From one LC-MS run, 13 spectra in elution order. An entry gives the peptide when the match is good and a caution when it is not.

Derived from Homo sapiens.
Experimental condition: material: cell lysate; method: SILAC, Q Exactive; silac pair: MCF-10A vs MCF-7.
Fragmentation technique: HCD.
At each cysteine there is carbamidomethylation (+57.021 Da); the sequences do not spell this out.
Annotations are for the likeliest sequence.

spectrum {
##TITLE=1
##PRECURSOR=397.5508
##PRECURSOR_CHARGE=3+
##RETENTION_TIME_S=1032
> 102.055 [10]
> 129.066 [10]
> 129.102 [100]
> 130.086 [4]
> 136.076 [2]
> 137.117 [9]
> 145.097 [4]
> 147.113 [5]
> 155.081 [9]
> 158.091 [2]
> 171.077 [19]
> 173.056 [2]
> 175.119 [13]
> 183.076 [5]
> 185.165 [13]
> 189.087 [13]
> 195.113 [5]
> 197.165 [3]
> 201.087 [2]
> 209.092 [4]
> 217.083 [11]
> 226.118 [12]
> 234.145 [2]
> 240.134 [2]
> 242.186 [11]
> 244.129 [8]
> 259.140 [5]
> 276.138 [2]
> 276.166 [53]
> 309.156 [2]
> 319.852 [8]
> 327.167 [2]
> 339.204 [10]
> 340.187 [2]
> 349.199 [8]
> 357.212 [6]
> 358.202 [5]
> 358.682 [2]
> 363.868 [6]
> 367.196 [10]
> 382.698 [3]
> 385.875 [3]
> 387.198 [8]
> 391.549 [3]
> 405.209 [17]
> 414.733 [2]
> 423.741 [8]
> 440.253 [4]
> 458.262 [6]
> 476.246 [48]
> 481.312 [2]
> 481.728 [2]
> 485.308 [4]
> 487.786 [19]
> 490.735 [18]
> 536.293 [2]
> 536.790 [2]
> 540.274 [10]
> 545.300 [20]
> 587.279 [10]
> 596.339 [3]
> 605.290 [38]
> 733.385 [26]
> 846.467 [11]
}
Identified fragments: 175.119 [y1], 276.166 [y2], 405.209 [y3], 476.246 [y4], 605.290 [y5], 733.385 [y6], 367.196 [y6++], 846.467 [y7], 423.741 [y7++], 487.786 [y8++], 545.300 [y9++], 363.868 [y9+++], 217.083 [b2], 458.262 [b4], 358.202 [b6++], 158.091 [y1-NH3], 259.140 [y2-NH3], 387.198 [y3-H2O], 587.279 [y5-H2O], 358.682 [y6-NH3++], 414.733 [y7-H2O++], 536.293 [y9-H2O++], 536.790 [y9-NH3++], 327.167 [b3-H2O], 440.253 [b4-H2O], 349.199 [b6-H2O++], 189.087 [a2], 391.549 [prec-H2O+++], 183.076 [internal EA-H2O], 201.087 [internal EA], 242.186 [internal KL], 244.129 [internal DK], 357.212 [internal DKL], 485.308 [internal DKLK], 102.055 [E immonium]
Putative peptide: TDKLKEAETR
Match confidence: very strong
Bonds covered: 9 of 9

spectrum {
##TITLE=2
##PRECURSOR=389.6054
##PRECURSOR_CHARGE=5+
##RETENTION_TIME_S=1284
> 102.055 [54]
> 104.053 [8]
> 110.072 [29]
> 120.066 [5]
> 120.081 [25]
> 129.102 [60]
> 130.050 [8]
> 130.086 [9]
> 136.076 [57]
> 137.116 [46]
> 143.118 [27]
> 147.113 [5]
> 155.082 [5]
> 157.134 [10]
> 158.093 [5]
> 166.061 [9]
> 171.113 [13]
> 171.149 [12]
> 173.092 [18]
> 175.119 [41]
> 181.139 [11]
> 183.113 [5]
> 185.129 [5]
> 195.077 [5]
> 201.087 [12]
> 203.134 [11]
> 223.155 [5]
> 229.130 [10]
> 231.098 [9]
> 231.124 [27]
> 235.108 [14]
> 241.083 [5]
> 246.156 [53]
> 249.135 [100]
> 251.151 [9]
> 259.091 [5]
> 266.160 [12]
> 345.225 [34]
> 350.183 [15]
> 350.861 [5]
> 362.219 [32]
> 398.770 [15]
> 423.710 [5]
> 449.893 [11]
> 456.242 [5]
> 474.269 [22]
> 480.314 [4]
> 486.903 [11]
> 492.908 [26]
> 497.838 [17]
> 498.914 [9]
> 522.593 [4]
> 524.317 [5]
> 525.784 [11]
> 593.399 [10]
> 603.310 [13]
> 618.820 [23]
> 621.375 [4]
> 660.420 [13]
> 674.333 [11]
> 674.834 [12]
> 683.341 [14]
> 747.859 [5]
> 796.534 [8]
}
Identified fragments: 175.119 [y1], 246.156 [y2], 345.225 [y3], 474.269 [y4], 603.310 [y5], 525.784 [y8++], 350.861 [y8+++], 618.820 [y10++], 683.341 [y11++], 747.859 [y12++], 498.914 [y12+++], 522.593 [y13+++], 266.160 [b2], 158.093 [y1-NH3], 229.130 [y2-NH3], 674.333 [y11-H2O++], 674.834 [y11-NH3++], 249.135 [b2-NH3], 362.219 [b3-NH3], 143.118 [internal VA-CO], 157.134 [internal IA-CO], 171.113 [internal VA], 173.092 [internal AE-CO], 185.129 [internal IA], 201.087 [internal AE], 223.155 [internal HI-CO], 231.098 [internal EE-CO], 241.083 [internal EE-H2O], 251.151 [internal HI], 259.091 [internal EE], 102.055 [E immonium], 110.072 [H immonium], 136.076 [Y immonium]
Putative peptide: KHIAEEADRKYEEVAR
Match confidence: very strong
Bonds covered: 11 of 15

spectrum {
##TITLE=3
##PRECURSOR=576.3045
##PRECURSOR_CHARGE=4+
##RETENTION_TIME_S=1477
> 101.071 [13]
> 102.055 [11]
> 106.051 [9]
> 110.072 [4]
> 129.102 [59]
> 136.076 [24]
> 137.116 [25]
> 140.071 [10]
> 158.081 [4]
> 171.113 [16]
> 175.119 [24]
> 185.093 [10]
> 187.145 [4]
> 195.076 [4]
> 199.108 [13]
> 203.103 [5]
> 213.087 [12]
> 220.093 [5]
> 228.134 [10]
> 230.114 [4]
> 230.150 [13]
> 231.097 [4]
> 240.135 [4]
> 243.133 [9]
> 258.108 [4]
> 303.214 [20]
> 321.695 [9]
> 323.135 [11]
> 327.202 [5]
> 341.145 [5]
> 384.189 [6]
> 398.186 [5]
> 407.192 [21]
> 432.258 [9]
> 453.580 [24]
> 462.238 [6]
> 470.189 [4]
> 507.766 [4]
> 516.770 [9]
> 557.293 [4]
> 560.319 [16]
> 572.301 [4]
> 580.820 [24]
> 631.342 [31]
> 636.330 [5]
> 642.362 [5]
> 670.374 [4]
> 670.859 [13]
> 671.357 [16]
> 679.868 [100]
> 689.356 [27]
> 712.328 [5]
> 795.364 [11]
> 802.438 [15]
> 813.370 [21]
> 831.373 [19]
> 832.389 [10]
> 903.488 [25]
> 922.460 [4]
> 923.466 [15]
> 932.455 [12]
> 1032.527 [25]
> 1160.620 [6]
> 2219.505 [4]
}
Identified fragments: 175.119 [y1], 303.214 [y2], 432.258 [y3], 560.319 [y4], 689.356 [y5], 802.438 [y6], 903.488 [y7], 1032.527 [y8], 516.770 [y8++], 1160.620 [y9], 580.820 [y9++], 631.342 [y10++], 679.868 [y11++], 453.580 [y11+++], 231.097 [b2], 831.373 [b7], 671.357 [y5-H2O], 507.766 [y8-H2O++], 572.301 [y9-NH3++], 670.859 [y11-H2O++], 213.087 [b2-H2O], 341.145 [b3-H2O], 470.189 [b4-H2O], 712.328 [b6-H2O], 813.370 [b7-H2O], 407.192 [b7-H2O++], 102.055 [a1], 203.103 [a2], 171.113 [internal PT-CO], 199.108 [internal PT], 230.114 [internal TQ], 230.150 [internal TK], 243.133 [internal IE], 258.108 [internal QE], 327.202 [internal PTK], 557.293 [internal PTKET], 670.374 [internal PTKETI], 101.071 [Q immonium]
Putative peptide: ETQEKNTLPTKETIEQEKR
Match confidence: very strong
Bonds covered: 13 of 18

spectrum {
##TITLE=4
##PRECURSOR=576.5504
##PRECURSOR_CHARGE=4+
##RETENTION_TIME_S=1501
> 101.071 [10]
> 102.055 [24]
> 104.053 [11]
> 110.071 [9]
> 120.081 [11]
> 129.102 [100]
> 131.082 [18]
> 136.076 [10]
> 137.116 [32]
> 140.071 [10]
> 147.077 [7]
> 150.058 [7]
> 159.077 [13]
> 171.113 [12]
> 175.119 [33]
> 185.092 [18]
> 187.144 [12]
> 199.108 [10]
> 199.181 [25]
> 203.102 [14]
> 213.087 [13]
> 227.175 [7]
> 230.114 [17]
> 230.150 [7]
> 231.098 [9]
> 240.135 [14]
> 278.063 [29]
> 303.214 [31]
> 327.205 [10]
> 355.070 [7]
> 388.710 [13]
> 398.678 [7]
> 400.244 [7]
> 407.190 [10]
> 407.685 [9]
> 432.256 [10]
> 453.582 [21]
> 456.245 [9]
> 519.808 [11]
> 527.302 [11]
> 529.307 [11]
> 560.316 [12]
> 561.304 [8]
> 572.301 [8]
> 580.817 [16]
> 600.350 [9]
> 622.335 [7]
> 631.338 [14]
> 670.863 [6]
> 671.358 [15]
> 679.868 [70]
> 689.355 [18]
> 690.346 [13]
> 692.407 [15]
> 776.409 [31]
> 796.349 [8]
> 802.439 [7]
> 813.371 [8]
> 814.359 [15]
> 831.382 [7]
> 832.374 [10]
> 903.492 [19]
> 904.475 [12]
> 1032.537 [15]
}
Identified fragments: 175.119 [y1], 303.214 [y2], 432.256 [y3], 560.316 [y4], 689.355 [y5], 802.439 [y6], 903.492 [y7], 1032.537 [y8], 580.817 [y9++], 631.338 [y10++], 679.868 [y11++], 453.582 [y11+++], 231.098 [b2], 832.374 [b7], 622.335 [y10-H2O++], 670.863 [y11-H2O++], 213.087 [b2-H2O], 814.359 [b7-H2O], 407.685 [b7-H2O++], 102.055 [a1], 203.102 [a2], 327.205 [internal PTK], 456.245 [internal PTKE], 101.071 [Q immonium]
Putative peptide: ETQEKN(+0.98)TLPTKETIEQEKR
Match confidence: moderate
Alternative assignments: ETQ(+0.98)EKNTLPTKETIEQEKR - very weak; ETQEKNTLPTKETIEQEKR isolated at M+1 - very weak

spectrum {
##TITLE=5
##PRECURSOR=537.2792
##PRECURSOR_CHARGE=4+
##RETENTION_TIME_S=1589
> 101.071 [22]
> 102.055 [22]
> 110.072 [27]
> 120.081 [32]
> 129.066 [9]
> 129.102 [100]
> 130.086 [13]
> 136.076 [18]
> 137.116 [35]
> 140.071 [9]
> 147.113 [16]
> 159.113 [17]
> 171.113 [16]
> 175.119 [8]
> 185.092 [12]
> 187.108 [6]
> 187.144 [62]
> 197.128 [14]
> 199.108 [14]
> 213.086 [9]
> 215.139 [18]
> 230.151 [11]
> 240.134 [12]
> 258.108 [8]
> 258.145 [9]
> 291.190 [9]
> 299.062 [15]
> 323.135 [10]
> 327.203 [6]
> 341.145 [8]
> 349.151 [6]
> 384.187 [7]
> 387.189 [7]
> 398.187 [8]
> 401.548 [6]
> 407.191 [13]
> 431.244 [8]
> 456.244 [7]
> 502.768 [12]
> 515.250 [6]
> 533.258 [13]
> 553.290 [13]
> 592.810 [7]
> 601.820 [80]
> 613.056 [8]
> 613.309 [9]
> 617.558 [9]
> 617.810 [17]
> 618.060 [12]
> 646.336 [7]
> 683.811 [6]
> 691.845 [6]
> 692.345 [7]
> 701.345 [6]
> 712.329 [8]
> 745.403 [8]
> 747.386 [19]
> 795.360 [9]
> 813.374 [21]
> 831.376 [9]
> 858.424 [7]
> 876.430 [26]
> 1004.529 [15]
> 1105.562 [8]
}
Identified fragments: 147.113 [y1], 533.258 [y4], 646.336 [y5], 747.386 [y6], 876.430 [y7], 1004.529 [y8], 502.768 [y8++], 1105.562 [y9], 553.290 [y9++], 601.820 [y10++], 401.548 [y10+++], 831.376 [b7], 129.102 [y1-H2O], 130.086 [y1-NH3], 258.145 [y2-H2O], 387.189 [y3-NH3], 515.250 [y4-H2O], 858.424 [y7-H2O], 592.810 [y10-H2O++], 213.086 [b2-H2O], 341.145 [b3-H2O], 712.329 [b6-H2O], 813.374 [b7-H2O], 407.191 [b7-H2O++], 691.845 [b12-NH3++], 102.055 [a1], 327.203 [internal PTK], 456.244 [internal PTKE], 101.071 [Q immonium], 692.345 [b12-NH3++ isotope]
Putative peptide: ETQEKNTLPTKETIEQEK
Match confidence: very strong
Bonds covered: 9 of 17

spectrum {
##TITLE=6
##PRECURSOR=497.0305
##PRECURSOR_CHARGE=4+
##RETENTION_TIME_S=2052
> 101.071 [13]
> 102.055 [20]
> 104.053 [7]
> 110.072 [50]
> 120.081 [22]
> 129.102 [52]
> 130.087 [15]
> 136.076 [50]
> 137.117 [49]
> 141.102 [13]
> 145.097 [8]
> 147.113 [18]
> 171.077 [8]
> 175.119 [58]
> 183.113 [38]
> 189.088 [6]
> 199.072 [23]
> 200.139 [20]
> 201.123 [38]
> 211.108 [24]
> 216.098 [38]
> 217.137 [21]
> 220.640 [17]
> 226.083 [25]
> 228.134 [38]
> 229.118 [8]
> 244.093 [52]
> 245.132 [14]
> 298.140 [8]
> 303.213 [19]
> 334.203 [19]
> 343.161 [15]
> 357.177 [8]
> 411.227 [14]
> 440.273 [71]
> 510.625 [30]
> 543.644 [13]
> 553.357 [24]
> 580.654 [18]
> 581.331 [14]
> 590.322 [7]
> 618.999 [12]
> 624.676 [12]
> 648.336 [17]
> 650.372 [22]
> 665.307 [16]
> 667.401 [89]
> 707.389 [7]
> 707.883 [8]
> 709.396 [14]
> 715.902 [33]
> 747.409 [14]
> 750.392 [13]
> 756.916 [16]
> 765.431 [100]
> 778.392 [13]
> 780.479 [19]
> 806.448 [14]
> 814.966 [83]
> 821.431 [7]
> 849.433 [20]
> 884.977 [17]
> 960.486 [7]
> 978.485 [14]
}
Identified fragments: 175.119 [y1], 303.213 [y2], 440.273 [y3], 220.640 [y3++], 553.357 [y4], 667.401 [y5], 334.203 [y5++], 780.479 [y6], 715.902 [y11++], 765.431 [y12++], 510.625 [y12+++], 814.966 [y13++], 543.644 [y13+++], 624.676 [y15+++], 228.134 [b2], 357.177 [b3], 650.372 [y5-NH3], 707.389 [y11-NH3++], 756.916 [y12-NH3++], 806.448 [y13-NH3++], 211.108 [b2-NH3], 200.139 [a2], 183.113 [internal VT-H2O], 201.123 [internal VT], 216.098 [internal NE-CO], 226.083 [internal NE-H2O], 229.118 [internal EV], 244.093 [internal NE], 343.161 [internal NEV], 102.055 [E immonium], 110.072 [H immonium], 136.076 [Y immonium]
Putative peptide: INEVVTREYTINIHKR
Match confidence: very strong
Bonds covered: 11 of 15

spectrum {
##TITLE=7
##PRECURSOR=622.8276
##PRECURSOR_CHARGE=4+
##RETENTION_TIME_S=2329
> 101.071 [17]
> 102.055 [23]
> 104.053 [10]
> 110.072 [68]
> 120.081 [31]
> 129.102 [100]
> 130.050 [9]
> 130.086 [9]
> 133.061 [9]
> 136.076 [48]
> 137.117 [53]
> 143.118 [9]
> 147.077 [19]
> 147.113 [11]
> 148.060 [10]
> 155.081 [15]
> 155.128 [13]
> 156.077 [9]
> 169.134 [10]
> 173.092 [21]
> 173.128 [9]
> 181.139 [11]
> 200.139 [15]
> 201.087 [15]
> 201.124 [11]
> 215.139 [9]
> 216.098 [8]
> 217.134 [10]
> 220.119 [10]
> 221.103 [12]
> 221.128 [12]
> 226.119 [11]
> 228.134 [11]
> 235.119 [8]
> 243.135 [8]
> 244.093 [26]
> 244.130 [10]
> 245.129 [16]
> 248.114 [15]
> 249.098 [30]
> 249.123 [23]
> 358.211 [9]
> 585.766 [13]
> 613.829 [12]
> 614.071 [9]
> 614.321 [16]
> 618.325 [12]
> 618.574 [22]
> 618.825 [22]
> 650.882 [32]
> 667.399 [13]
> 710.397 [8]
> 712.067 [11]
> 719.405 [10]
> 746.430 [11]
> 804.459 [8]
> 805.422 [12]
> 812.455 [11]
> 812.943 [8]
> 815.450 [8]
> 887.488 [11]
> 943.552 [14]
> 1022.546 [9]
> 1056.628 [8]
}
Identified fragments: 147.113 [y1], 667.399 [y5], 943.552 [y7], 1056.628 [y8], 650.882 [y10++], 719.405 [y11++], 812.455 [y13++], 129.102 [y1-H2O], 130.086 [y1-NH3], 244.130 [y2-NH3], 248.114 [b2-H2O], 249.098 [b2-NH3], 585.766 [b10-H2O++], 101.071 [a1], 618.325 [prec-H2O++++], 618.574 [prec-NH3++++], 358.211 [internal PFI], 102.055 [E immonium], 110.072 [H immonium], 120.081 [F immonium], 136.076 [Y immonium], 618.825 [prec-NH3++++ isotope]
Putative peptide: QHKDELNADHPFIYIIRHNK
Match confidence: strong
Bonds covered: 7 of 19

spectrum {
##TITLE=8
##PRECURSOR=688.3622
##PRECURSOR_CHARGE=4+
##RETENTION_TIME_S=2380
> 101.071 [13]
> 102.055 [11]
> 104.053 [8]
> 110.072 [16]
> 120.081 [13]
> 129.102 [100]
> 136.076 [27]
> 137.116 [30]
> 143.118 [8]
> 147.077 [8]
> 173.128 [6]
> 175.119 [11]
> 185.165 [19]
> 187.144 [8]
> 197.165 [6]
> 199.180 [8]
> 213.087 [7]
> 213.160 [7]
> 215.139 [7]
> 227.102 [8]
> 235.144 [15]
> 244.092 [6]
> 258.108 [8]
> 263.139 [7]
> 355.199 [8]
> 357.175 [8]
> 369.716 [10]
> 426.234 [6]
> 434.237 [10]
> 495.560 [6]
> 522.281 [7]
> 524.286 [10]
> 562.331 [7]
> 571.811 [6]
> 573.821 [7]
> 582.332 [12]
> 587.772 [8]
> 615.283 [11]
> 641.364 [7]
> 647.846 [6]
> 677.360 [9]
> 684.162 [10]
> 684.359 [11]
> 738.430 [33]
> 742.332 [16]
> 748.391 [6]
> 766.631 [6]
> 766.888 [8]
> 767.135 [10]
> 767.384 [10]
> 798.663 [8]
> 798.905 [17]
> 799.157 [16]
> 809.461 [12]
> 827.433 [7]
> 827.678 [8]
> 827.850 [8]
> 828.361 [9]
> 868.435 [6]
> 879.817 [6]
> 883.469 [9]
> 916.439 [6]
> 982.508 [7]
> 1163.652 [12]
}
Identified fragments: 175.119 [y1], 641.364 [y6], 738.430 [y7], 369.716 [y7++], 809.461 [y8], 1163.652 [y11], 582.332 [y11++], 647.846 [y12++], 883.469 [y16++], 263.139 [b2], 573.821 [y11-NH3++], 767.384 [y14-H2O++], 235.144 [a2], 355.199 [internal PEK], 426.234 [internal PEKA], 101.071 [Q immonium], 102.055 [E immonium], 104.053 [M immonium], 110.072 [H immonium], 136.076 [Y immonium]
Putative peptide: VYKDHQTITIQEMPEKAPAGQLPR
Match confidence: strong
Bonds covered: 8 of 23

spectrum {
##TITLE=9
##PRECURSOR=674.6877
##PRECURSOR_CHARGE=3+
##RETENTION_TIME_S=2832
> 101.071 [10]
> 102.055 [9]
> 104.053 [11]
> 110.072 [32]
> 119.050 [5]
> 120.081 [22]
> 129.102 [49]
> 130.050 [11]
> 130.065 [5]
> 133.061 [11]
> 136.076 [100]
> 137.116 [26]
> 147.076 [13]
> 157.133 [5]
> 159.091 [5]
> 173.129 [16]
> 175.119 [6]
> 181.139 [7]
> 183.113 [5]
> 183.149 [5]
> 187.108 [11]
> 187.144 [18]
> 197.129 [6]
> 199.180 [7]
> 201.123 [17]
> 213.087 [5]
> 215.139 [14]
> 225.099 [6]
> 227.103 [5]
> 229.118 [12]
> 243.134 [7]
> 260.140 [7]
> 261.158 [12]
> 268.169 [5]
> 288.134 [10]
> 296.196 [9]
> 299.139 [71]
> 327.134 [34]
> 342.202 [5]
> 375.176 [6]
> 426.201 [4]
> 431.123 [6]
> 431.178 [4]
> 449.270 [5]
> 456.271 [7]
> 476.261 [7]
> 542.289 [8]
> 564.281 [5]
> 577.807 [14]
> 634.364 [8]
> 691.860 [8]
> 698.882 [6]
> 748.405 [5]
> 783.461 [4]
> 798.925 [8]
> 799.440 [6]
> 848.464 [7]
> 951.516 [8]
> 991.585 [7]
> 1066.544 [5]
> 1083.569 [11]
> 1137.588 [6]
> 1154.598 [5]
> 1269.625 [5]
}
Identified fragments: 133.061 [y1], 261.158 [y2], 1083.569 [y9], 542.289 [y9++], 1154.598 [y10], 577.807 [y10++], 1269.625 [y11], 691.860 [y12++], 748.405 [y13++], 798.925 [y14++], 848.464 [y15++], 327.134 [b2], 426.201 [b3], 1066.544 [y9-NH3], 1137.588 [y10-NH3], 299.139 [a2], 173.129 [internal VT-CO], 183.113 [internal VT-H2O], 187.144 [internal TI-CO], 197.129 [internal TI-H2O], 201.123 [internal VT], 215.139 [internal TI], 229.118 [internal ID], 342.202 [internal IID], 110.072 [H immonium], 120.081 [F immonium], 136.076 [Y immonium]
Putative peptide: YYVTIIDAPGHRDFIKN
Match confidence: very strong
Bonds covered: 9 of 16

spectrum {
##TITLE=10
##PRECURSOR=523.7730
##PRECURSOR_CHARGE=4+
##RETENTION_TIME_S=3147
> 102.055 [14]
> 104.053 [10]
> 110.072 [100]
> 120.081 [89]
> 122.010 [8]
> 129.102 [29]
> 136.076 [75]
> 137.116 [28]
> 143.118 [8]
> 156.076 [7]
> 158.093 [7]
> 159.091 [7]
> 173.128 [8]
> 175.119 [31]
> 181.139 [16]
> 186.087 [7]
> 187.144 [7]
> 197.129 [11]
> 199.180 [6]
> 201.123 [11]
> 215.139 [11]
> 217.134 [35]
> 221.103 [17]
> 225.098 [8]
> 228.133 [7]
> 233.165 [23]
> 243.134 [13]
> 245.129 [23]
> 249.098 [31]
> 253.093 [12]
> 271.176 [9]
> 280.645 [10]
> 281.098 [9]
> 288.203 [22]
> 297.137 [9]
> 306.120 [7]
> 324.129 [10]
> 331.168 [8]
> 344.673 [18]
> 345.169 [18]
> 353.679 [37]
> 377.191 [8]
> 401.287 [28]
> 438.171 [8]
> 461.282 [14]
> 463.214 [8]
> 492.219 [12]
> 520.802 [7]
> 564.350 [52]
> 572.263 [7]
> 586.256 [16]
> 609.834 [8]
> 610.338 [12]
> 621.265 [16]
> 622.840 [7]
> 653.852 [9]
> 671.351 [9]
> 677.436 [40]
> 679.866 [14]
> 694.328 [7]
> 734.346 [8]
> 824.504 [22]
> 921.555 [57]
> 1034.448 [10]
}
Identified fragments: 175.119 [y1], 288.203 [y2], 401.287 [y3], 564.350 [y4], 677.436 [y5], 824.504 [y6], 921.555 [y7], 461.282 [y7++], 622.840 [y10++], 679.866 [y11++], 249.098 [b2], 377.191 [b3], 492.219 [b4], 621.265 [b5], 734.346 [b6], 1034.448 [b9], 586.256 [b10++], 158.093 [y1-NH3], 271.176 [y2-NH3], 671.351 [y11-NH3++], 221.103 [a2], 186.087 [internal NA], 215.139 [internal EL-CO], 217.134 [internal PF-CO], 225.098 [internal DH-CO], 228.133 [internal LN], 243.134 [internal EL], 245.129 [internal PF], 253.093 [internal DH], 324.129 [internal ADH], 438.171 [internal NADH], 102.055 [E immonium], 110.072 [H immonium], 120.081 [F immonium], 136.076 [Y immonium]
Putative peptide: (-17.03)-QHKDELNADHPFIYIIR
Match confidence: very strong
Bonds covered: 14 of 16

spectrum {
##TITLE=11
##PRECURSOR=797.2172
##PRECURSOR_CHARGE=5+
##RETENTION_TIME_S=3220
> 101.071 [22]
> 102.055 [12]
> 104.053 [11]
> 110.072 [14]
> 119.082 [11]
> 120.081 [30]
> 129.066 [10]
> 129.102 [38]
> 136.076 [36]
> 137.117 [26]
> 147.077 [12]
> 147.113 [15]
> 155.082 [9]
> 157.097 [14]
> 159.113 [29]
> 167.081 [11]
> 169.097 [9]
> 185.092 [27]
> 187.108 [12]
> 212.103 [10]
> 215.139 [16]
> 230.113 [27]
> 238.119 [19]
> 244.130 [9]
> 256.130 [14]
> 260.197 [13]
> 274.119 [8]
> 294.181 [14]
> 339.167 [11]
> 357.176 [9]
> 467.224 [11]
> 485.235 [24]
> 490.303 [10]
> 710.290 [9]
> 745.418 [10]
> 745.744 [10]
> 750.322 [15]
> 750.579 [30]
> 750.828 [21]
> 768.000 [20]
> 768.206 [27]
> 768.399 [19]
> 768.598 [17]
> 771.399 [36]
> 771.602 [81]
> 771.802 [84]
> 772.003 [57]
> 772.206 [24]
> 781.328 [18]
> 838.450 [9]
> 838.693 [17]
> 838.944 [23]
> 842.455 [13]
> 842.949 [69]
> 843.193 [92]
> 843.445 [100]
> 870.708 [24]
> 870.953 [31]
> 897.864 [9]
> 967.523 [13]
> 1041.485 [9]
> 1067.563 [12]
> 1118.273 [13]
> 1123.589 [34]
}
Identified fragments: 147.113 [y1], 294.181 [y2], 490.303 [y4], 745.418 [y18+++], 1067.563 [y27+++], 1123.589 [y29+++], 771.399 [y34^5], 129.066 [b2], 485.235 [b6], 129.102 [y1-H2O], 467.224 [b6-H2O], 101.071 [a2], 102.055 [E immonium], 110.072 [H immonium], 120.081 [F immonium], 771.602 [y34^5 isotope], 771.802 [y34^5 2nd isotope], 772.003 [y34^5 3rd isotope]
Putative peptide: GAPSATQPATAETQHIADQVRSQLEEKENKKFPVFK isolated at M+1
Match confidence: weak

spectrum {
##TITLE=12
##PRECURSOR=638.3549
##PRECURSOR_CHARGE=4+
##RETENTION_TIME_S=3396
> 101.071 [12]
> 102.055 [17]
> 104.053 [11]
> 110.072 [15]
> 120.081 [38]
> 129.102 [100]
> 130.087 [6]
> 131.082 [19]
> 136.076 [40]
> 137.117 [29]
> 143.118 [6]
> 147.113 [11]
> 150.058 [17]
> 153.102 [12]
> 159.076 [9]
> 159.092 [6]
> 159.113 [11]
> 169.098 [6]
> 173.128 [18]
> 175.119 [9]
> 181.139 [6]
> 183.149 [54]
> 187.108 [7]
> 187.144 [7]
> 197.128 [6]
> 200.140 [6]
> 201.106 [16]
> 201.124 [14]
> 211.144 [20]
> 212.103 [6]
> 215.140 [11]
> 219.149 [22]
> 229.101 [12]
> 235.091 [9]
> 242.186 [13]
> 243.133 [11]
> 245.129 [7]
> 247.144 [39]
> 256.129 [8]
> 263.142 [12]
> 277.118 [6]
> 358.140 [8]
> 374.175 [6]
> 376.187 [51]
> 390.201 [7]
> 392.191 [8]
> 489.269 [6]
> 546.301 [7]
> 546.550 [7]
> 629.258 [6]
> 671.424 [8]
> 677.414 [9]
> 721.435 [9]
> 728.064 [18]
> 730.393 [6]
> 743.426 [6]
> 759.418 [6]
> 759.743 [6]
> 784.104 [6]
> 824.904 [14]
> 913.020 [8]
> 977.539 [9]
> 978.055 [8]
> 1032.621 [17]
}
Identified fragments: 147.113 [y1], 677.414 [y12++], 913.020 [y17++], 977.539 [y18++], 728.064 [y20+++], 159.076 [b2], 256.129 [b3], 129.102 [y1-H2O], 130.087 [y1-NH3], 242.186 [y2-H2O], 824.904 [b16-NH3++], 131.082 [a2], 101.071 [Q immonium], 102.055 [E immonium], 104.053 [M immonium]
Putative peptide: SAPLPMEGVDISPKQDEGVLKVIK
Match confidence: strong
Bonds covered: 7 of 23

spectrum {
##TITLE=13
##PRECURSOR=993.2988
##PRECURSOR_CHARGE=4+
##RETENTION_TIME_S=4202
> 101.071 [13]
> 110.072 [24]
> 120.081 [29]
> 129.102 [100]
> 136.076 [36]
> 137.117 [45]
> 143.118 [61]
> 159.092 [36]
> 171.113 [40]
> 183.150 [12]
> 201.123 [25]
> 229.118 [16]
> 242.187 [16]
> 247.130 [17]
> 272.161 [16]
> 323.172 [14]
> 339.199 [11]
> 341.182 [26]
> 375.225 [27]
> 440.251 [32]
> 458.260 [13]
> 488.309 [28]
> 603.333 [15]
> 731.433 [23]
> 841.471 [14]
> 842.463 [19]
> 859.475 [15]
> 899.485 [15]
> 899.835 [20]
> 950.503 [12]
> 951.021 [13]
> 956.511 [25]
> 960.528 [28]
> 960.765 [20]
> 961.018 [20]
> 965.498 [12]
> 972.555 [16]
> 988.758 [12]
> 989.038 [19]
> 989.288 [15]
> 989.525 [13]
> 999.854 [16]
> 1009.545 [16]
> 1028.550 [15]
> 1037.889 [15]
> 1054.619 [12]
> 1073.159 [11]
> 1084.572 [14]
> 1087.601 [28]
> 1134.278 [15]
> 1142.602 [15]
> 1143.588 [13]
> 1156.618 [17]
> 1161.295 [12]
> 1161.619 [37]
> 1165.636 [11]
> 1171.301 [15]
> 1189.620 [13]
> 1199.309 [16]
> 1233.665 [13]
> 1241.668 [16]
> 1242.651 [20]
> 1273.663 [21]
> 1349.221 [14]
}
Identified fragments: 247.130 [y2], 375.225 [y3], 488.309 [y4], 603.333 [y5], 731.433 [y6], 859.475 [y7], 972.555 [y8], 1087.601 [y9], 1273.663 [y10], 1171.301 [y30+++], 171.113 [b2], 272.161 [b3], 458.260 [b5], 1054.619 [b10], 1241.668 [b23++], 899.485 [b25+++], 999.854 [b27+++], 1161.295 [b31+++], 229.118 [y2-H2O], 841.471 [y7-H2O], 842.463 [y7-NH3], 1156.618 [y20-NH3++], 341.182 [b4-H2O], 440.251 [b5-H2O], 143.118 [a2], 242.187 [internal KL], 101.071 [Q immonium], 159.092 [W immonium]
Putative peptide: GLTSVINQKLKDDEVAQLKKSADTLWDIQKDLKDL isolated at M+1
Match confidence: strong
Alternative assignments: GLTSVINQKLKDDEVAQ(+0.98)LKKSADTLWDIQKDLKDL - very weak
Bonds covered: 14 of 34